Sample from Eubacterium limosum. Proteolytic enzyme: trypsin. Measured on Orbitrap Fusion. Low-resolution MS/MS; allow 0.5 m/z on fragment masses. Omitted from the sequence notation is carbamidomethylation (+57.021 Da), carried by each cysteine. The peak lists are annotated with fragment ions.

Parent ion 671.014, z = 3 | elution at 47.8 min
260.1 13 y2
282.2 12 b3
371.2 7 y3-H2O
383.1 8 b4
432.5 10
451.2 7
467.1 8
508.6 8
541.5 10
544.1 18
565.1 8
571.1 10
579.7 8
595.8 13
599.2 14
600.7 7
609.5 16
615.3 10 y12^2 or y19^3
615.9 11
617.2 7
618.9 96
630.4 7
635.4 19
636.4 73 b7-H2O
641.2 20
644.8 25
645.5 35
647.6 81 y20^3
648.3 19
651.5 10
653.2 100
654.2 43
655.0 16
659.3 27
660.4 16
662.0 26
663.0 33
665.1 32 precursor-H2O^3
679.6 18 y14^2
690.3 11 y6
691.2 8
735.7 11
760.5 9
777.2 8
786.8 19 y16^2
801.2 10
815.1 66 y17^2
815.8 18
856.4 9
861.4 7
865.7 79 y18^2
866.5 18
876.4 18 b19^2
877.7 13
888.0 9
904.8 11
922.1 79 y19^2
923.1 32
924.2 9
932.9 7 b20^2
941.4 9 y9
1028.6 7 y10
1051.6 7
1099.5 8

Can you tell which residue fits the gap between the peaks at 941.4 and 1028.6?
The distance between the peaks is 87.2, which fits the residue mass of serine (S), 87.0.

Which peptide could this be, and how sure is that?
1. APLTGTIGASNSGGHFGPELK, almost certain